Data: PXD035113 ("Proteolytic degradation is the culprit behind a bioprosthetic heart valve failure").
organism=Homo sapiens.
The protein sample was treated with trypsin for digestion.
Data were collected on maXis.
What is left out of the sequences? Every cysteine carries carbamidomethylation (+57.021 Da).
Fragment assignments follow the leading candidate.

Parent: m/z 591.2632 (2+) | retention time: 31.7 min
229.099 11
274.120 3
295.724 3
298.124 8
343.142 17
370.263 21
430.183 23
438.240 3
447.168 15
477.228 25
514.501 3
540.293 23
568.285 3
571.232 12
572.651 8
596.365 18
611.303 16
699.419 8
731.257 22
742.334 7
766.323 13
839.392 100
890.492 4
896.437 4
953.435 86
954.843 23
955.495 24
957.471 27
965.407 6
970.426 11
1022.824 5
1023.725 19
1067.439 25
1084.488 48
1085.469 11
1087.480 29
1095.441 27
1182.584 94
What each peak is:
611.30 y4
742.33 y5
839.39 y6
953.44 y7
477.23 y7^2+
1084.49 y8
229.10 b2
343.14 b3
571.23 b5
731.26 b6
1067.44 y8-17
274.12 internal CI
Best match: PMNPMCIYR 90%
Modifications: only the fixed ones
Precursor error: -6.2 ppm
Intensity explained: 46%
Bonds covered: 6 of 8
Source protein: Antithrombin-III (SERPINC1, P01008)
Position in protein: 48-56
Species: Homo sapiens
Termini: one end was not made by the enzyme
Residues the ladder does not order: I7-R9